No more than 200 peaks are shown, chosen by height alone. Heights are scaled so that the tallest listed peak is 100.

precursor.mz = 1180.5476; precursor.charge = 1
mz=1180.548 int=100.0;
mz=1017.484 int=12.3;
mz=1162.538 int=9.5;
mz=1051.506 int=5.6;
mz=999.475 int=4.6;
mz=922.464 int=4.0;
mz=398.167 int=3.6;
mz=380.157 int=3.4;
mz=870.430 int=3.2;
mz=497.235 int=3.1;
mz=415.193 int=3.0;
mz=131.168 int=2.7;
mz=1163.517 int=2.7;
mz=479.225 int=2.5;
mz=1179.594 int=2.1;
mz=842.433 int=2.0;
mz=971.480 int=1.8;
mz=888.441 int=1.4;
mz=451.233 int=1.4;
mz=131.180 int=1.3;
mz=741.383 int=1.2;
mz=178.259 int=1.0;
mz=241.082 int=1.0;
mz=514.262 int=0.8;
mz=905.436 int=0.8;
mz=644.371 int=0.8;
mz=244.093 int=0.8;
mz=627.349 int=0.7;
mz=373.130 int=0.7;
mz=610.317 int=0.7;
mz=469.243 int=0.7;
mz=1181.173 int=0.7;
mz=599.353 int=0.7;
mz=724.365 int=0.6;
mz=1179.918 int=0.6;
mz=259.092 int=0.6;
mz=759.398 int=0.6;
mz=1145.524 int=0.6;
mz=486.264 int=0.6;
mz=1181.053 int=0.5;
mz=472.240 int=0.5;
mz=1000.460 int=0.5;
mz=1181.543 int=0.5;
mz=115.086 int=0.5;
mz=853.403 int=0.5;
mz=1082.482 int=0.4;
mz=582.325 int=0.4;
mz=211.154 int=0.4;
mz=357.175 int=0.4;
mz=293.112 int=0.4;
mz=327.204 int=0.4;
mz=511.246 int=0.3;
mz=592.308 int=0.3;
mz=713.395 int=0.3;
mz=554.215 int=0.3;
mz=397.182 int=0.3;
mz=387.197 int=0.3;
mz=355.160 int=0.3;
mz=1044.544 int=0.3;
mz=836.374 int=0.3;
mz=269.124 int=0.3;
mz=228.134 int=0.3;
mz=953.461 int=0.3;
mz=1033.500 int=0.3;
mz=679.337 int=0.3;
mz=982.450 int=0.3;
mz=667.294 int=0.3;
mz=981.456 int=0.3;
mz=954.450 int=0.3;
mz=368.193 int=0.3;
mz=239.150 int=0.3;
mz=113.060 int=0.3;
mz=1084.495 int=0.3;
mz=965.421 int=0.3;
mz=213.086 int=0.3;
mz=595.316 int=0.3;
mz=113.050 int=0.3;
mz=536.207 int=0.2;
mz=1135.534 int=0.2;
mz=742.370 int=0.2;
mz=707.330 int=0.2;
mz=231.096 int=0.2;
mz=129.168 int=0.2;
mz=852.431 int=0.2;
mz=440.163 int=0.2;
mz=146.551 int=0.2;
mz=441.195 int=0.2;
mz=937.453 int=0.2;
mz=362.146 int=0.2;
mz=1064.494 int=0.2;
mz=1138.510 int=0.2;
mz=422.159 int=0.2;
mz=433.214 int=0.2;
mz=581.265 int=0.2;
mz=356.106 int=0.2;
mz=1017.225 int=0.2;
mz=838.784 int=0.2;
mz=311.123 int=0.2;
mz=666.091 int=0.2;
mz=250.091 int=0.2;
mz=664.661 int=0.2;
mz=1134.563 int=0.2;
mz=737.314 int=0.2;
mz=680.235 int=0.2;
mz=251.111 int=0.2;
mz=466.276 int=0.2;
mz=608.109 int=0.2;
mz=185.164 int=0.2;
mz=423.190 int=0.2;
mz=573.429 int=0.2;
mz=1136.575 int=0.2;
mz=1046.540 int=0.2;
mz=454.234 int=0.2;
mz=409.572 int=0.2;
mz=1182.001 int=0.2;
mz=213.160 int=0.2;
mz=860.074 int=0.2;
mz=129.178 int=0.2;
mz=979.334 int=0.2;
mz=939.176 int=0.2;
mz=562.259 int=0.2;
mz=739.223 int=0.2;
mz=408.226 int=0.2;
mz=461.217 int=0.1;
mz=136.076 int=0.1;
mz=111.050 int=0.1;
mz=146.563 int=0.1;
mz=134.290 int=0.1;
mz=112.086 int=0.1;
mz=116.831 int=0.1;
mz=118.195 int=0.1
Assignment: EERVINEEY
Estimated probability: 99%
Modified residues: none
Formula: C50H77N13O20
Error: -0.4 ppm
Cleavages seen: 8 of 8
Order not shown by the fragments: none
Fragment annotation:
m/z 311.123: y2 +EY
m/z 440.163: y3 +E
m/z 554.215: y4 +N
m/z 667.294: y5 +I
m/z 922.464: y7 +RV
m/z 1051.506: y8 +E
m/z 259.092: b2 +EE
m/z 415.193: b3 +R
m/z 514.262: b4 +V
m/z 627.349: b5 +I
m/z 741.383: b6 +N
m/z 870.430: b7 +E
m/z 999.475: b8 +E
m/z 293.112: y2-18
m/z 422.159: y3-18
m/z 905.436: y7-17
m/z 1033.500: y8-18
m/z 497.235: b4-17
m/z 610.317: b5-17
m/z 724.365: b6-17
m/z 852.431: b7-18
m/z 853.403: b7-17
m/z 981.456: b8-18
m/z 982.450: b8-17
m/z 231.096: a2
m/z 387.197: a3
m/z 486.264: a4
m/z 599.353: a5
m/z 713.395: a6
m/z 842.433: a7
m/z 971.480: a8
m/z 1162.538: p-18
m/z 1163.517: p-17
m/z 1180.548: p
m/z 185.164: internal VI-28
m/z 213.160: internal VI
m/z 228.134: internal IN
m/z 244.093: internal NE
m/z 327.204: internal VIN
m/z 357.175: internal INE
m/z 112.086: imm. R-17
m/z 136.076: imm. Y
m/z 1181.543: p isotope

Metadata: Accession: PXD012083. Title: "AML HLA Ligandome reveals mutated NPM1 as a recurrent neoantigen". The sample analysed here came from Homo sapiens. Recorded for this sample: clinical group: acute myeloid leukemia; extract: HLA-bound peptides (immunoprecipitation). Enzyme field: none; sample not digested. The data were collected using HCD fragmentation.